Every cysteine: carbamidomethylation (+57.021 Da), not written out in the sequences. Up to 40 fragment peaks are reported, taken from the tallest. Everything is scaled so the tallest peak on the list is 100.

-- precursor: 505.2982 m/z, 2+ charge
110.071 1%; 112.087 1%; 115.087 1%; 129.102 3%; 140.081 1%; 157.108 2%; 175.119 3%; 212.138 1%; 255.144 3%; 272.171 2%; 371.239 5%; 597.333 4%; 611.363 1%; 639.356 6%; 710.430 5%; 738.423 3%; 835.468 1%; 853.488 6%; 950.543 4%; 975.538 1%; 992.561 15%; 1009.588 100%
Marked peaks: y1 (175.12), y2 (272.17), y3 (371.24), y5 (597.33), y8 (853.49), b6 (639.36), b7 (738.42), y1-H2O (157.11), y2-NH3 (255.14), a6 (611.36), a7 (710.43), prec (1009.59), imm R-NH3 (112.09)
Sequence: RGAKPEVPR
Match probability: 0.99
Mods: none
Elemental formula: C43H76N16O12
Theoretical neutral mass: 1008.5829 Da
Protein: Carabin (TBC1D10C, Q8IV04)
Location: 385-393
Organism: Homo sapiens
Neutral mass: 1008.582 Da

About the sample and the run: The analysed material came from Homo sapiens. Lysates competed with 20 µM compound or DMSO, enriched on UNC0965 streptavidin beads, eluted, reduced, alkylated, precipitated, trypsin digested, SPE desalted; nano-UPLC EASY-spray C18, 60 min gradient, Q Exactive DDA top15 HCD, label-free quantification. Sample details: strain: peripheral blood mononuclear cells; material: whole cell lysate; extract: affinity pull-down on immobilised UNC0965 (biotinylated UNC0638). The peptides come from proteins digested with trypsin. Tandem mass spectra were obtained on Q Exactive. Where isotope peaks gave a fragment's charge, it was converted to its singly charged m/z.